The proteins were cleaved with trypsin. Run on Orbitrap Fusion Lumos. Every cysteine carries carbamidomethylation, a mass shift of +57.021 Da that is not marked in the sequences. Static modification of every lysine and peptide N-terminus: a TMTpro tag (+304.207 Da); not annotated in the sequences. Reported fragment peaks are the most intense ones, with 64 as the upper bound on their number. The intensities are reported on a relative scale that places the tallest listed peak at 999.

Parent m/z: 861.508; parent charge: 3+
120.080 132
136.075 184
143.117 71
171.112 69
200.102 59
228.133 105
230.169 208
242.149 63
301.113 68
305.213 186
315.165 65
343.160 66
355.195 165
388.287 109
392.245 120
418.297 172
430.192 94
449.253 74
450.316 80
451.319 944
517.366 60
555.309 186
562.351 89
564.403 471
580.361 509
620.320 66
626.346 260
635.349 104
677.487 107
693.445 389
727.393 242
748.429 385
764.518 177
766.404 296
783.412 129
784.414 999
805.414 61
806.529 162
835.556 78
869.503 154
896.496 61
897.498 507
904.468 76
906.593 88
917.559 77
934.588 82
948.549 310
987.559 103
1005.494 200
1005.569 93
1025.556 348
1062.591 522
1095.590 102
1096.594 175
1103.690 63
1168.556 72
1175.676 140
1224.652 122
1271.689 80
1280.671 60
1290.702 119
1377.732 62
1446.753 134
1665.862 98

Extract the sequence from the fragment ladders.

Given a precursor m/z of 861.508 and a charge of 3+, the neutral mass equals 2581.502 Da.

y series, C-terminal residue first, counted from water plus a proton (19.018):
y1 451.319: +432.301 = K(+304.21)
y2 564.403: +113.084 = L/I
y3 677.487: +113.084 = L/I
y4 764.518: +87.031 = S
y5 835.556: +71.038 = A
y6 906.593: +71.037 = A
MH+ exceeds the last y ion by 1675.92, corresponding to a gap, not read here

Stepping through the b ions from the N-terminus, beginning from a proton (1.007):
b1 418.297: +417.290 = L/I with the terminal +304.21
b3 635.349: +217.052 = maybe C(+57.02) + G; order not shown
b4 748.429: +113.080 = L/I
b6 948.549: +200.120 = maybe L/I + S, or T + V; order not shown
b7 1005.569: +57.020 = G
b8 1062.591: +57.022 = G
b9 1175.676: +113.085 = L/I
b10 1290.702: +115.026 = D
b11 1377.732: +87.030 = S

Between the cleavages of b 1377.732 and y 906.593, by the precursor mass: 299.19 = a gap, not read here

These singly charged ions give only part of the sequence: L[217.052 Da]L[200.120 Da]GGLDS[299.19 Da]AASLLK. L is written for L/I.

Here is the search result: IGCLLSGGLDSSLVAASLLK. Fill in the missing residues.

GC[Carbamidomethyl] weighs 217.052, for the gap of 217.052.
LS weighs 200.116, for the gap of 200.120.
SLV weighs 299.185, for the gap of 299.19.
The peptide's calculated mass is 2581.501 Da.

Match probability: 99%
Fragment matches: {"y1": 451.319, "b8": 1062.591, "y2": 564.403, "b4": 748.429, "b6": 948.549, "whole tag": 305.213, "y4": 764.518, "b1": 418.297, "b9": 1175.676, "b12-H2O": 1446.753, "b10": 1290.702, "y3": 677.487, "internal GGL": 228.133, "b3": 635.349, "b7-H2O": 987.559, "b7": 1005.569, "y6": 906.593, "y5": 835.556, "internal GGLD": 343.160, "internal LSGG": 315.165, "internal VAA": 242.149, "b11": 1377.732}
Likely co-fragmented peptide: SYATGIQAQGGTNINDAMLMAVQLLEK, 4+, precursor 862.21. Ions: b2 555.309, y2 580.361, b3 626.346, y3 693.445, b4 727.393, b5 784.414, y4 806.529, b6 897.498, y5 934.588, b7 1025.556, b8 1096.594, b9 1224.652